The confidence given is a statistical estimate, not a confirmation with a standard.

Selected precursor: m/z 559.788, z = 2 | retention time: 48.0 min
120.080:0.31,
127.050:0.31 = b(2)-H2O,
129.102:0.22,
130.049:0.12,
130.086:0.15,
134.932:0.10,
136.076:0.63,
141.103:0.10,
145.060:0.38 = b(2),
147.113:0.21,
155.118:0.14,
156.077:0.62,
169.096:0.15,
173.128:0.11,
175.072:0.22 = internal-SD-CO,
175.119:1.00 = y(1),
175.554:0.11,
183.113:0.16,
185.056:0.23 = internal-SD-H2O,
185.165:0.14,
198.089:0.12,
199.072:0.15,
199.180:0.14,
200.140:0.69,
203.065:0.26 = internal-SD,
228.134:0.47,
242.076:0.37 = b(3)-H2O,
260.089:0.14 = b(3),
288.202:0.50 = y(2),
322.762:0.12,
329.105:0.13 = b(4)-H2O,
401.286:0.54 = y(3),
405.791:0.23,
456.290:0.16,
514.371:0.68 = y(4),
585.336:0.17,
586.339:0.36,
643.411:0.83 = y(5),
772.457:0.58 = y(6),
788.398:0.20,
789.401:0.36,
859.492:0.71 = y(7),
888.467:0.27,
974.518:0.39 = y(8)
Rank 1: GSDSEEILIR, probability 99%
PTMs: none; Monoisotopic mass: 1117.5615 Da; Bond coverage: 8 of 9; Protein match: K Homology domain-containing protein (PTSG_00962, F2TY00); Species: Salpingoeca rosetta; Precursor neutral mass: 1117.561 Da; Order not fixed by the main ion series: G1-S2

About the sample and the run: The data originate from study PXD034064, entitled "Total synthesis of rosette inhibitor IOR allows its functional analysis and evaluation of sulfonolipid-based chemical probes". Digestion enzyme: trypsin.